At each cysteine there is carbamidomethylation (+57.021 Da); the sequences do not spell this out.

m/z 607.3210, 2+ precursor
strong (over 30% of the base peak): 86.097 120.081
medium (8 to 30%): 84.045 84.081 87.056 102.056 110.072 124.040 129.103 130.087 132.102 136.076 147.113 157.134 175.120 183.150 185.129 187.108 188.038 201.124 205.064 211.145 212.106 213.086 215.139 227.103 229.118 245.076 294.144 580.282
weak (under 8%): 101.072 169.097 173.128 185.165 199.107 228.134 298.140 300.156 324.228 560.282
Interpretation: LPISVEEAENL
Probability: 0.90
Molecular formula: C53H88N12O20; Matched intensity: 36%; Bonds covered: 3 of 10; Protein: Molybdate-anion transporter (samt-1, Q9N3A9); Position in protein: 422-432; Neutral mass: 1212.627 Da
Labelled peaks:
mz,ion
132.102,y1
211.145,b2
324.228,b3
228.134,y2-H2O
229.118,y2-NH3
183.150,a2
84.045,imm(E-H2O)
86.097,imm(L/I)
87.056,imm(N)
102.056,imm(E)

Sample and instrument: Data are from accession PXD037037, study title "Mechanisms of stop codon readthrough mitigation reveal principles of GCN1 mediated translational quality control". Species listed for the study: Caenorhabditis elegans and Homo sapiens. The sample was digested using trypsin. The fragmentation method was HCD, and the measurements were made on Q Exactive HF.